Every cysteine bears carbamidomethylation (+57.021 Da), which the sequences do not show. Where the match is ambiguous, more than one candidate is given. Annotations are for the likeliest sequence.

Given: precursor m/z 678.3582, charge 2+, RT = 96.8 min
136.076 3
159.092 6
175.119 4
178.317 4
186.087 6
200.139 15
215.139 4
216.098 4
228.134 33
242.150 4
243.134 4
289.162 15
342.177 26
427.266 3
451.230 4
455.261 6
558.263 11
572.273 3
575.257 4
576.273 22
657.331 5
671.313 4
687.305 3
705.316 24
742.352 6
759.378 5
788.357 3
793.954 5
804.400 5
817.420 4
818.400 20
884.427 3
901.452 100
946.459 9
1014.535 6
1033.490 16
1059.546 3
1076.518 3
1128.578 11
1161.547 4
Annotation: 175.12: y1 +R; 289.16: y2 +N; 558.26: y5 +GPD; 657.33: y6 +V; 804.40: y7 +F; 901.45: y8 +P; 451.23: y8++; 1014.54: y9 +I; 1128.58: y10 +N; 228.13: b2 +NL; 342.18: b3 +N; 455.26: b4 +I; 884.43: y8-NH3; 200.14: a2; 427.27: a4
Possible peptides: {"NLNIPFVGPDNR": "99%"}
Elemental formula: C60H94N18O18
Precursor mass error: +1.8 ppm
Share of listed intensity explained: 59%
Bonds covered: 8 of 11
Observed mass: 1354.702 Da
Order not fixed by the main ion series: N1-L2, G8-D10
Likely interfering peptide: ANQNFLALQSQLEGTENR/3 at m/z 678.34, with 186.09: b2; 575.26: b5; 576.27: y5; 705.32: y6; 759.38: b7; 818.40: y7; 946.46: y8; 1033.49: y9; 1161.55: y10

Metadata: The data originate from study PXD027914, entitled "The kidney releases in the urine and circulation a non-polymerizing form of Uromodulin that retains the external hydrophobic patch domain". Sample conditions: organism: Homo sapiens; method: Orbitrap Fusion Lumos, trypsin digest, EThcD. The proteins underwent trypsin digestion. The spectra were recorded with HCD fragmentation.